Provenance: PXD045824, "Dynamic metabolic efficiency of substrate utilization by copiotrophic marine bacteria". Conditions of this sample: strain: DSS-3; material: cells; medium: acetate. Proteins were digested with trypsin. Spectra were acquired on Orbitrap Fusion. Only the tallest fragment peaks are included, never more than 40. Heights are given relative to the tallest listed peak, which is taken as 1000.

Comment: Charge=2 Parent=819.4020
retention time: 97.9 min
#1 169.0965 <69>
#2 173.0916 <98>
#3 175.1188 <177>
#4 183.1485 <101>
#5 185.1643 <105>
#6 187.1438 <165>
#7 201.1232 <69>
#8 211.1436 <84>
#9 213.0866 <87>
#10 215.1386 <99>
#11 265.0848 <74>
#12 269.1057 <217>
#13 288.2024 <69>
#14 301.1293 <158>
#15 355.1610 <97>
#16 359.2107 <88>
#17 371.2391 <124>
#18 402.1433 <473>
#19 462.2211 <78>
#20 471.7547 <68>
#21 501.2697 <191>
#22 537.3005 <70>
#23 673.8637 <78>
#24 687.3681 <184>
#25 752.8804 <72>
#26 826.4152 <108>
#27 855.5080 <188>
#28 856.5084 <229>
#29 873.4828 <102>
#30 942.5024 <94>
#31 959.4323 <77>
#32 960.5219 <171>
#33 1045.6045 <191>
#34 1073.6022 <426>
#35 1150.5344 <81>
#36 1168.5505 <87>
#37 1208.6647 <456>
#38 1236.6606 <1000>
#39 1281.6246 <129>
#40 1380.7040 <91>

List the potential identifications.
TLRPIYESLYHMD
Confidence in the match: very strong

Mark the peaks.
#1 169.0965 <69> [unassigned]
#2 173.0916 <98> [unassigned]
#3 175.1188 <177> [unassigned]
#4 183.1485 <101> [int PI-CO]
#5 185.1643 <105> [unassigned]
#6 187.1438 <165> [a2]
#7 201.1232 <69> [int SL]
#8 211.1436 <84> [int PI]
#9 213.0866 <87> [unassigned]
#10 215.1386 <99> [b2]
#11 265.0848 <74> [y2]
#12 269.1057 <217> [int HM]
#13 288.2024 <69> [unassigned]
#14 301.1293 <158> [int YH]
#15 355.1610 <97> [unassigned]
#16 359.2107 <88> [unassigned]
#17 371.2391 <124> [b3]
#18 402.1433 <473> [y3]
#19 462.2211 <78> [unassigned]
#20 471.7547 <68> [b8-H2O(2+)]
#21 501.2697 <191> [unassigned]
#22 537.3005 <70> [b9(2+)]
#23 673.8637 <78> [unassigned]
#24 687.3681 <184> [b11(2+)]
#25 752.8804 <72> [b12(2+)]
#26 826.4152 <108> [unassigned]
#27 855.5080 <188> [unassigned]
#28 856.5084 <229> [unassigned]
#29 873.4828 <102> [b7]
#30 942.5024 <94> [b8-H2O]
#31 959.4323 <77> [unassigned]
#32 960.5219 <171> [b8]
#33 1045.6045 <191> [a9]
#34 1073.6022 <426> [b9]
#35 1150.5344 <81> [unassigned]
#36 1168.5505 <87> [unassigned]
#37 1208.6647 <456> [a10]
#38 1236.6606 <1000> [b10]
#39 1281.6246 <129> [unassigned]
#40 1380.7040 <91> [unassigned]